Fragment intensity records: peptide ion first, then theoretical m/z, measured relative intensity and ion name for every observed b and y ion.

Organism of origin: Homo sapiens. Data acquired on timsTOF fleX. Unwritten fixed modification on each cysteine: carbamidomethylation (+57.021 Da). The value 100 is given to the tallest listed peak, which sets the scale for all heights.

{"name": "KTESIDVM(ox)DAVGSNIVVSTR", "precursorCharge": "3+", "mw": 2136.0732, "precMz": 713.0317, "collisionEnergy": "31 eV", "peakList": {"363.199": [46, "y3"], "446.225": [43, "b4"], "460.723": [81, "b8^2"], "462.267": [24, "y4"], "518.237": [73, "b9^2"], "553.755": [31, "b10^2"], "559.309": [42, "b5"], "561.336": [64, "y5"], "603.290": [69, "b11^2"], "631.800": [100, "b12^2"], "674.336": [69, "b6"], "674.420": [43, "y6"], "682.846": [11, "y13^2"], "732.338": [68, "b14^2"], "773.404": [44, "b7"], "788.462": [19, "y7"], "788.880": [9, "b15^2"], "789.893": [50, "y15^2"], "838.414": [59, "b16^2"], "875.495": [61, "y8"], "887.948": [54, "b17^2"], "920.439": [30, "b8"], "932.516": [42, "y9"], "1031.584": [19, "y10"], "1035.466": [18, "b9"], "1106.503": [43, "b10"], "1463.668": [37, "b14"]}}

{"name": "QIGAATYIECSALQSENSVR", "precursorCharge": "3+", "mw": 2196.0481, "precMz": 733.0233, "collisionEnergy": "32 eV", "peakList": {"441.246": [53, "b5"], "466.743": [48, "y8^2"], "475.262": [36, "y4"], "502.262": [45, "y9^2"], "542.293": [42, "b6"], "545.778": [41, "y10^2"], "604.305": [29, "y5"], "625.793": [83, "y11^2"], "690.315": [76, "y12^2"], "691.337": [100, "y6"], "705.357": [46, "b7"], "818.441": [58, "b8"], "819.396": [75, "y7"], "828.388": [44, "y14^2"], "932.480": [47, "y8"], "947.483": [41, "b9"], "1003.517": [54, "y9"], "1090.549": [18, "y10"], "1107.514": [51, "b10"], "1194.546": [14, "b11"], "1250.579": [40, "y11"], "1265.583": [89, "b12"], "1379.622": [26, "y12"]}}

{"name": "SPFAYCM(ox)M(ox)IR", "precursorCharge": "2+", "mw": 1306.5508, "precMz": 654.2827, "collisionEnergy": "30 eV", "peakList": {"582.274": [100, "y4"], "726.292": [44, "b6"], "742.304": [71, "y5"], "976.405": [23, "y7"], "1123.473": [98, "y8"]}}

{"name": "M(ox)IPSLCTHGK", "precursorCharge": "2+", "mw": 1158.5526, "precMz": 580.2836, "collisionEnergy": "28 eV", "peakList": {"261.127": [11, "b2"], "341.193": [15, "y3"], "358.180": [12, "b3"], "442.241": [5, "y4"], "445.212": [17, "b4"], "558.296": [2, "b5"], "602.271": [12, "y5"], "715.356": [2, "y6"], "718.326": [4, "b6"], "802.388": [16, "y7"], "899.440": [100, "y8"], "956.433": [4, "b8"], "1012.524": [10, "y9"], "1013.454": [10, "b9"]}}

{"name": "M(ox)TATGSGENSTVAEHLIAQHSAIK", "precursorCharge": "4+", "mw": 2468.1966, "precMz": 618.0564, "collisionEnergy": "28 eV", "peakList": {"249.090": [75, "b2"], "320.127": [69, "b3"], "421.175": [44, "b4"], "434.256": [74, "y8^2"], "555.325": [50, "y5"], "559.327": [84, "y10^2"], "565.229": [100, "b6"], "622.250": [94, "b7"], "623.849": [69, "y11^2"], "659.367": [64, "y12^2"], "683.383": [62, "y6"], "708.902": [80, "y13^2"], "751.293": [45, "b8"], "754.421": [46, "y7"], "759.425": [80, "y14^2"], "802.941": [56, "y15^2"], "859.963": [32, "y16^2"], "865.336": [25, "b9"], "867.505": [10, "y8"], "924.484": [66, "y17^2"], "980.589": [50, "y9"], "996.511": [47, "y19^2"], "1075.545": [69, "y21^2"], "1117.648": [25, "y10"], "1246.690": [25, "y11"]}}

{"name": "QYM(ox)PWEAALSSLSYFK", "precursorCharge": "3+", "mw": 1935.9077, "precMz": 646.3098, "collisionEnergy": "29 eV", "peakList": {"439.165": [100, "b3"], "744.393": [65, "y6"], "831.425": [67, "y7"], "851.339": [33, "b6"], "922.376": [52, "b7"], "944.509": [68, "y8"], "993.413": [19, "b8"], "1086.583": [54, "y10"]}}

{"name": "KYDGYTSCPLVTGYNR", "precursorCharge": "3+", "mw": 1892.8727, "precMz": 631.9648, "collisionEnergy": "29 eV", "peakList": {"411.727": [54, "y7^2"], "452.225": [41, "y3"], "460.253": [57, "y8^2"], "464.214": [36, "b4"], "488.197": [38, "b8^2"], "509.247": [19, "y4"], "536.724": [52, "b9^2"], "593.266": [45, "b10^2"], "610.294": [94, "y5"], "627.277": [24, "b5"], "693.324": [42, "b12^2"], "709.363": [100, "y6"], "728.325": [13, "b6"], "815.357": [29, "b7"], "822.447": [32, "y7"], "919.500": [53, "y8"], "975.388": [70, "b8"], "1166.562": [36, "y10"], "1185.525": [18, "b10"]}}

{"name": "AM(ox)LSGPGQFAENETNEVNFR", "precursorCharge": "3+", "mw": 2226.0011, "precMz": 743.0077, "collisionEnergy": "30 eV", "peakList": {"322.187": [66, "y2"], "332.164": [51, "b3"], "332.674": [60, "y5^2"], "419.196": [50, "b4"], "436.230": [100, "y3"], "440.220": [59, "y7^2"], "476.217": [9, "b5"], "535.299": [29, "y4"], "561.762": [48, "y9^2"], "573.270": [48, "b6"], "630.292": [42, "b7"], "661.802": [44, "y11^2"], "664.341": [17, "y5"], "735.336": [53, "y12^2"], "758.350": [59, "b8"], "778.384": [96, "y6"], "876.403": [19, "y15^2"], "879.432": [85, "y7"], "905.419": [47, "b9"], "948.430": [28, "y17^2"], "976.456": [17, "b10"], "1004.972": [77, "y18^2"], "1008.474": [19, "y8"], "1105.498": [9, "b11"], "1122.517": [32, "y9"], "1251.560": [8, "y10"], "1348.584": [31, "b13"], "1469.666": [11, "y12"]}}